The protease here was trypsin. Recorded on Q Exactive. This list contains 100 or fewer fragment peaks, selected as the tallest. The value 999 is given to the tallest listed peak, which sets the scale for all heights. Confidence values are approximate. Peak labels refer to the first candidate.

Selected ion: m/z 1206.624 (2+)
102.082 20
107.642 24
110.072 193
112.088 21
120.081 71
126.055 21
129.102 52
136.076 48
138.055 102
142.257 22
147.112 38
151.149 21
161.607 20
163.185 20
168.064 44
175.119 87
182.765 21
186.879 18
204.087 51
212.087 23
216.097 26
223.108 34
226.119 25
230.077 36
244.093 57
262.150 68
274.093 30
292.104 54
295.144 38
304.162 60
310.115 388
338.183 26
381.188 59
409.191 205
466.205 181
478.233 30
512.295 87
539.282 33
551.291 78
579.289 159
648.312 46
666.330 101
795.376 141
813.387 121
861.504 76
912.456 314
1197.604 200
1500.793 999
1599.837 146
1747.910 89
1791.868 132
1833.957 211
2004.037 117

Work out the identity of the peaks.
- 175.12: y1 +R
- 262.15: y2 +S
- 512.30: y4 +HI
- 861.50: y7 +HLV
- 1500.79: y13
- 1833.96: y16 +SFV
- 310.12: b3 +DGH
- 466.21: b5 +VG
- 579.29: b6 +I
- 813.39: b8 +SF
- 912.46: b9 +V
- 292.10: b3-18
- 648.31: b7-18
- 795.38: b8-18
- 551.29: a6
- 226.12: int. PQ
- 338.18: int. HIS
- 110.07: immonium H
- 112.09: immonium R-17
- 120.08: immonium F

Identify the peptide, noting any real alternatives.
#1 DGHVGISFVPQEVGEHLVHISR (0.99)

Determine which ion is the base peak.
Ion: y13. m/z: 1500.793. Corresponds to the last 13 residues (PQEVGEHLVHISR), charge 1+.

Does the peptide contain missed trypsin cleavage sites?
Zero.